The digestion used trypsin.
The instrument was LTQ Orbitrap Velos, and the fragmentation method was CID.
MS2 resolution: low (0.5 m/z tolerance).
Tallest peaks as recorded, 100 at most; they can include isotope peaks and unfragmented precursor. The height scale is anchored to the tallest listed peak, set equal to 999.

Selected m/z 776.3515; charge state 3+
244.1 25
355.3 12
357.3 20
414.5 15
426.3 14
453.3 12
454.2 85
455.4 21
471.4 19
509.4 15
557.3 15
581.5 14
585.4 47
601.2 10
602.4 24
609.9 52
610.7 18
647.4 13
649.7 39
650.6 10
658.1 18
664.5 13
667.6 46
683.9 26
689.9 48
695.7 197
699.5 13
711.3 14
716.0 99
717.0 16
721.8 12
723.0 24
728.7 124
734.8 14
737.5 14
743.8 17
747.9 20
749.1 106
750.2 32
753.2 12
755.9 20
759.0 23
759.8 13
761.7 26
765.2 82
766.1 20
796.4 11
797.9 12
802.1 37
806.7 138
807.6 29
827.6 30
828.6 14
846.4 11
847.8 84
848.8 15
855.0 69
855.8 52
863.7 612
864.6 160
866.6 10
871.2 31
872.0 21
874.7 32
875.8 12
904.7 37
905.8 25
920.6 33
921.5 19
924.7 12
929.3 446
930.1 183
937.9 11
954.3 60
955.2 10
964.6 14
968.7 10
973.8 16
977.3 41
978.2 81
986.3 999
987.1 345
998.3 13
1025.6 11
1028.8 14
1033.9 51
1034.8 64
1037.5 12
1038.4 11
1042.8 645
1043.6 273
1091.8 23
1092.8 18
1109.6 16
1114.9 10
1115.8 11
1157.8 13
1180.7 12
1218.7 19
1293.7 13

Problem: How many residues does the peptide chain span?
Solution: It contains 21 residues.

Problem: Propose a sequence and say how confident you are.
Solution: SGVLNMNDYDGNGYYFNAGKK - near certain, 99%

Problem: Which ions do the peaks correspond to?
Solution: y7 827.6, y11++ 609.9, y12++ 667.6, y13++ 749.1, y14++ 806.7, y15++ 863.7, y16++ 929.3, y17++ 986.3, y18++ 1042.8, y18+++ 695.7, y19+++ 728.7, b3 244.1, b6 602.4, b7 716.0, b5-NH3 454.2, b5-NH3 isotope 455.4, b7 isotope 717.0, y7 isotope 828.6

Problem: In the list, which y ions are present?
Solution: y7, y11, y12, y13, y14, y15, y16, y17, y18 and y19.

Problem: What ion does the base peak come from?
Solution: What appears at m/z 986.3 is y17++, namely the last 17 residues (NMNDYDGNGYYFNAGKK), charge 2+.

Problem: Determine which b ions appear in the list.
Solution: b3, b6 and b7.

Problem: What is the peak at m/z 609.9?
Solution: The peak at m/z 609.9 is assigned to y11++, which represents the last 11 residues (GNGYYFNAGKK), charge 2+.